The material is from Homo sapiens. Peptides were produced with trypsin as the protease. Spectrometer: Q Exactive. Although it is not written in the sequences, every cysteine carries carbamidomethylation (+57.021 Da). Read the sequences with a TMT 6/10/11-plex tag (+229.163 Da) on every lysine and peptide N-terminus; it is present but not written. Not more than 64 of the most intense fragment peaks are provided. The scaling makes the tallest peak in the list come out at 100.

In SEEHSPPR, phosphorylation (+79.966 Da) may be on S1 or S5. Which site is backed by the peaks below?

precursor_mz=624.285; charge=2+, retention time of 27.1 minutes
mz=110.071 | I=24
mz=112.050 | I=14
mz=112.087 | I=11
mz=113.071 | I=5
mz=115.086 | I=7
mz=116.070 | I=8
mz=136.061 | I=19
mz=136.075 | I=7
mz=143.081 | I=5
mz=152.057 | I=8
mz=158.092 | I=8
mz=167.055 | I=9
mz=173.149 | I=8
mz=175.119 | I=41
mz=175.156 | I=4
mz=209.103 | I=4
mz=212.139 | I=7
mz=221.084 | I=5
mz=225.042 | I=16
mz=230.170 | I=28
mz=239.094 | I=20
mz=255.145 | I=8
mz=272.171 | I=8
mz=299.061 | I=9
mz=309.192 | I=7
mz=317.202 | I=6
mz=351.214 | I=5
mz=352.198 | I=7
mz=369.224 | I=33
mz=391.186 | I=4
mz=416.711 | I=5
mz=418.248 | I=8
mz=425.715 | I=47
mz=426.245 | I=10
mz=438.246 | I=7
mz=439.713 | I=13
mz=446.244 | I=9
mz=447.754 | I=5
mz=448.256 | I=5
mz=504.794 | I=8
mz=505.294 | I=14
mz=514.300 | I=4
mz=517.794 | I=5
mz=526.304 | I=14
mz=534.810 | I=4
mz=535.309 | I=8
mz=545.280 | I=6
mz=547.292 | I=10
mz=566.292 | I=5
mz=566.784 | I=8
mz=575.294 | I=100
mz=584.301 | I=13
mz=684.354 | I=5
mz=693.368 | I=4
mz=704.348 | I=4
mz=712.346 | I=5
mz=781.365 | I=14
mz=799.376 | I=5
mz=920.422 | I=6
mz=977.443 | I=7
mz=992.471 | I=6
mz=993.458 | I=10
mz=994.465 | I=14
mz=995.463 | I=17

Localization to S5 is in line with b1 at 317.202, b2 at 446.244 and b4 at 712.346; localization to S1 is not. S5 bears the modification, and the peptide is SEEHS(ph)PPR.

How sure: 99%
Matched peaks: [(175.119, "y1"), (369.224, "y3"), (230.170, "intact tag"), (110.071, "immonium H"), (781.365, "b5-H3PO4"), (439.713, "b6-H3PO4 2+"), (112.087, "immonium R-NH3"), (547.292, "a3"), (446.244, "b2"), (272.171, "y2"), (418.248, "a2"), (158.092, "y1-NH3"), (255.145, "y2-NH3"), (438.246, "y4-H3PO4"), (352.198, "y3-NH3"), (317.202, "b1"), (684.354, "a4"), (712.346, "b4"), (351.214, "y3-H2O"), (704.348, "y6-H3PO4"), (391.186, "b5-H3PO4 2+")]